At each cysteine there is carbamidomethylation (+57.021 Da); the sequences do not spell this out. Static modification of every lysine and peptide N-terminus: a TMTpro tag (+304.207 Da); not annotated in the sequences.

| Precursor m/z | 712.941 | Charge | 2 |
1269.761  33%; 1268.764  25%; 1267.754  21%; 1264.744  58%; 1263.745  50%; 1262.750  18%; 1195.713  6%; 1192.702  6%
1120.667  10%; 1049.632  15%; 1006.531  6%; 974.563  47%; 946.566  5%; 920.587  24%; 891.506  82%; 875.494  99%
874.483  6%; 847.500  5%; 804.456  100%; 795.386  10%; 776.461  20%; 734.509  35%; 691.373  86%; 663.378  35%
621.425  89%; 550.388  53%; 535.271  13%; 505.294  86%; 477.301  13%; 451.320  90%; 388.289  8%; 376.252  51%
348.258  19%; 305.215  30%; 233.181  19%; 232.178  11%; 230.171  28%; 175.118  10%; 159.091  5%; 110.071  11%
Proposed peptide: AEWLAVK (0.99)
Mods: only the fixed ones
Molecular formula: C55[13C]14H111N11[15N]4O16
Monoisotopic mass: 1423.8684 Da
Intensity explained: 68%
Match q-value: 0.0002
Measured neutral mass: 1423.867 Da
Order taken from the database: none
Identified fragments:
1269.761  33% unassigned; 1268.764  25% unassigned; 1267.754  21% unassigned; 1264.744  58% unassigned; 1263.745  50% unassigned; 1262.750  18% unassigned; 1195.713  6% unassigned; 1192.702  6% unassigned
1120.667  10% unassigned; 1049.632  15% y6; 1006.531  6% unassigned; 974.563  47% b6; 946.566  5% a6; 920.587  24% y5; 891.506  82% unassigned; 875.494  99% b5
874.483  6% unassigned; 847.500  5% a5; 804.456  100% b4; 795.386  10% unassigned; 776.461  20% a4; 734.509  35% y4; 691.373  86% b3; 663.378  35% a3
621.425  89% y3; 550.388  53% y2; 535.271  13% unassigned; 505.294  86% b2; 477.301  13% a2; 451.320  90% y1; 388.289  8% unassigned; 376.252  51% b1
348.258  19% a1; 305.215  30% whole tag; 233.181  19% unassigned; 232.178  11% unassigned; 230.171  28% unassigned; 175.118  10% unassigned; 159.091  5% immonium W; 110.071  11% unassigned

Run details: The biological material was derived from Homo sapiens. Conditions of this sample: material: cells. Cleavage enzyme: trypsin. Fragmented using HCD.